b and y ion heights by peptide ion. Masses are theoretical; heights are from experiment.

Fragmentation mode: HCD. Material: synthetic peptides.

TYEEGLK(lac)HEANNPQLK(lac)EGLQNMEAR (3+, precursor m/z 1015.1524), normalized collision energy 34
175.119/19 "y1"
246.156/21 "y2"
265.118/14 "b2"
375.199/8 "y3"
394.161/5 "b3"
506.239/8 "y4"
620.282/18 "y5"
693.309/4 "b6"
729.828/5 "b12++"
748.341/21 "y6"
778.355/8 "b13++"
793.404/12 "y13++"
842.384/3 "b14++"
861.425/12 "y7"
898.926/4 "b15++"
918.446/100 "y8"
1030.484/22 "b8"
1047.489/77 "y9"
1159.527/8 "b9"
1230.564/15 "b10"
1247.605/64 "y10"
1344.607/13 "b11"
1360.689/43 "y11"
1458.650/34 "b12"
1471.701/3 "y24++"
1488.748/7 "y12"
1585.800/8 "y13"
1796.845/4 "b15"

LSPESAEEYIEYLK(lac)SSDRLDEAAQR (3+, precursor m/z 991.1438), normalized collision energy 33
175.119/15 "y1"
201.123/10 "b2"
303.178/3 "y2"
374.215/2 "y3"
445.252/11 "y4"
479.757/12 "y8++"
574.294/27 "y5"
580.786/3 "y10++"
624.302/7 "y11++"
724.360/7 "y12++"
780.902/11 "y13++"
802.405/3 "y7"
862.434/26 "y14++"
926.955/34 "y15++"
958.506/8 "y8"
983.497/32 "y16++"
1065.029/64 "y17++"
1129.550/57 "y18++"
1194.072/48 "y19++"
1229.590/39 "y20++"
1264.090/11 "b21++"
1273.106/100 "y21++"
1337.628/36 "y22++"
1386.154/26 "y23++"
1429.670/4 "y24++"

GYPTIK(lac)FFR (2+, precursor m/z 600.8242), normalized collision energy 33
175.119/12 "y1"
221.092/7 "b2"
318.145/1 "b3"
322.187/10 "y2"
335.190/2 "y4++"
391.732/5 "y5++"
419.193/1 "b4"
442.255/2 "y6++"
469.256/27 "y3"
490.782/80 "y7++"
572.313/1 "y8++"
669.372/61 "y4"
782.456/72 "y5"
883.504/87 "y6"
980.556/100 "y7"